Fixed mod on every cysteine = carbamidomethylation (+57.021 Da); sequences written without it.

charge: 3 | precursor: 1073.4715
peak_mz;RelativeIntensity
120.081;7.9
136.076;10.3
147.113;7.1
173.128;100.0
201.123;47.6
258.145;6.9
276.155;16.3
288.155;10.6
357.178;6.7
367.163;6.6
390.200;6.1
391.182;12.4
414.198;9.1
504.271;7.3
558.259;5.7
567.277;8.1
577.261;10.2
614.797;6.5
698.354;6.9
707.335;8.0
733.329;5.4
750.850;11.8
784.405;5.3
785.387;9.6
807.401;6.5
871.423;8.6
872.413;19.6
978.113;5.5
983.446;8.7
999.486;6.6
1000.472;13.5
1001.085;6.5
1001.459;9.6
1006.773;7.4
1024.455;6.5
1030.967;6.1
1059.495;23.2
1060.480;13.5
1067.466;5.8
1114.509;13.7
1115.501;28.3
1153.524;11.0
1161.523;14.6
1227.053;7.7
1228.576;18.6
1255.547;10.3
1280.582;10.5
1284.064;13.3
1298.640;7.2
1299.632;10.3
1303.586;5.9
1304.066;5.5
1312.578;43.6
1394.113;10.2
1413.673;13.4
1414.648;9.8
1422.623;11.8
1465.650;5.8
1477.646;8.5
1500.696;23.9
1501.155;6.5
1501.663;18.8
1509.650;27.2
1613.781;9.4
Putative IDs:
- TVSSGYGGGMGM[Oxidation]GGGGFELSNALDQSSGHLN[Deamidated]EK (leaning, 65%)
- TVSSGYGGGM[Oxidation]GMGGGGFELSNALDQSSGHLN[Deamidated]EK (doubtful, 35%)
The site of the modification is ambiguous.
Fragment assignments, assuming the first: immonium F (120.081) | immonium Y (136.076) | y1 (147.113) | a2 (173.128) | b2 (201.123) | y2-H2O (258.145) | y2 (276.155) | b3 (288.155) | b4-H2O (357.178) | y3 (391.182) | b5-H2O (414.198) | y4 (504.271) | y10^2 (558.259) | b6-H2O (577.261) | y11^2 (614.797) | y6 (698.354) | y13^2 (707.335) | y14^2 (750.850) | y7 (785.387) | y15^2 (807.401) | y8 (872.413) | y9-NH3 (983.446) | y9 (1000.472) | y31^3 (1006.773) | y20^2 (1030.967) | y21^2 (1059.495) | precursor-H2O^3 (1067.466) | y10 (1115.501) | y23^2 (1161.523) | y24^2 (1227.053) | y11 (1228.576) | y25^2 (1255.547) | y27-CH4SO^2 (1280.582) | y26^2 (1284.064) | y12 (1299.632) | y27-H2O^2 (1303.586) | y27-NH3^2 (1304.066) | y27^2 (1312.578) | y28^2 (1394.113) | y13 (1413.673) | y29^2 (1422.623) | y31-CH4SO^2 (1477.646) | y14 (1500.696) | y31-NH3^2 (1501.155) | y31-NH3^2 M+1 (1501.663) | y31^2 (1509.650) | y15 (1613.781)

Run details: Origin (species): Scophthalmus maximus. Recorded for this sample: material: liver lipid droplets; time: 48 hours post-injection; treatment: PBS injection (control). Proteolytic enzyme: trypsin. Instrument: Q Exactive HF (fragmentation by HCD).